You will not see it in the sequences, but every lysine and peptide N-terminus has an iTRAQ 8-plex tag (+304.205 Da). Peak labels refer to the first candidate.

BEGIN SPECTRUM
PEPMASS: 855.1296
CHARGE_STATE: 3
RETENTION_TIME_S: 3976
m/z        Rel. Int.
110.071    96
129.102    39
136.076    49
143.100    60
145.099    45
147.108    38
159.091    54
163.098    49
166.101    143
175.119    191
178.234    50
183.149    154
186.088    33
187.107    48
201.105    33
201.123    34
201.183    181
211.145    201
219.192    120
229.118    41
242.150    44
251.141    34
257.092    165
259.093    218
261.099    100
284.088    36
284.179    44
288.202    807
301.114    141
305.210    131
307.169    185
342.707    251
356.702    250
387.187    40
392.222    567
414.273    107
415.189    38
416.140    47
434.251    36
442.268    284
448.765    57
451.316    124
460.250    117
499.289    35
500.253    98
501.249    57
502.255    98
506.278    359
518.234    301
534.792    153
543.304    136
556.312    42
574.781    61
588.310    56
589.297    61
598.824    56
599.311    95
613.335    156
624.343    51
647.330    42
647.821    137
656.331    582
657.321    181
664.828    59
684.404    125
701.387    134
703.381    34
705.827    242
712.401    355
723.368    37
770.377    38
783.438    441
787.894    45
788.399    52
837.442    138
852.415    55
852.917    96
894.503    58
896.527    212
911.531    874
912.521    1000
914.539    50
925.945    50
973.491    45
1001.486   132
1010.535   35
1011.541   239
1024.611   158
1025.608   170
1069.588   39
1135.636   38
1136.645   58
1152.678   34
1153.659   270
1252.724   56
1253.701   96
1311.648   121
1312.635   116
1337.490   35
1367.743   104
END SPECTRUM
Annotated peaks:
| m/z | ion |
|---|---|
| 175.119 | y1 +R |
| 288.202 | y2 +L |
| 460.250 | y4 +GD |
| 588.310 | y5 +Q |
| 701.387 | y6 +L |
| 911.531 | y8 +PL |
| 1024.611 | y9 +I |
| 1153.659 | y10 +Q[Deamidated] |
| 1252.724 | y11 +V |
| 1367.743 | y12 +D |
| 442.268 | b1 +H |
| 499.289 | b2 +G |
| 556.312 | b3 +G |
| 613.335 | b4 +G |
| 307.169 | b4^2 |
| 712.401 | b5 +V |
| 356.702 | b5^2 |
| 783.438 | b6 +A |
| 392.222 | b6^2 |
| 896.527 | b7 +L |
| 448.765 | b7^2 |
| 1011.541 | b8 +D |
| 506.278 | b8^2 |
| 534.792 | b9^2 +G |
| 598.824 | b10^2 +Q |
| 1311.648 | b11 +D |
| 656.331 | b11^2 |
| 770.377 | b13^2 +VQ[Deamidated] |
| 894.503 | y8-NH3 |
| 1135.636 | y10-H2O |
| 1136.645 | y10-NH3 |
| 647.330 | b11-H2O^2 |
| 647.821 | b11-NH3^2 |
| 414.273 | a1 |
| 684.404 | a5 |
| 183.149 | IP-CO internal |
| 186.088 | GQ internal |
| 201.123 | LD-CO internal |
| 211.145 | IP internal |
| 229.118 | LD internal |
| 242.150 | LQ internal |
| 301.114 | DGQ internal |
| 416.140 | DGQD internal |
| 110.071 | imm H |
| 305.210 | whole tag |
| 1025.608 | y9 M+1 |
Best match: HGGGVALDGQDVQ[Deamidated]IPLLQGDLR
Assignment confidence: confident, 98%
Mods: deamidation on Q13; Molecular formula: C104[13C]7H183N32[15N]O36; Precursor error: -1.5 ppm; Bonds covered: 19 of 21; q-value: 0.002; Source protein: von Willebrand factor (VWF, P80012); Location: 459-480; Measured neutral mass: 2562.367 Da

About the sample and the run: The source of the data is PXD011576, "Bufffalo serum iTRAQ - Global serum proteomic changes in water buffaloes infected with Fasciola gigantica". The sample analysed here came from Bos taurus. Recorded for this sample: material: serum; extract: abundant protein depletion (ProteoMiner), tryptic peptides. The protein sample was treated with trypsin for digestion. These are HCD spectra acquired on LTQ Orbitrap.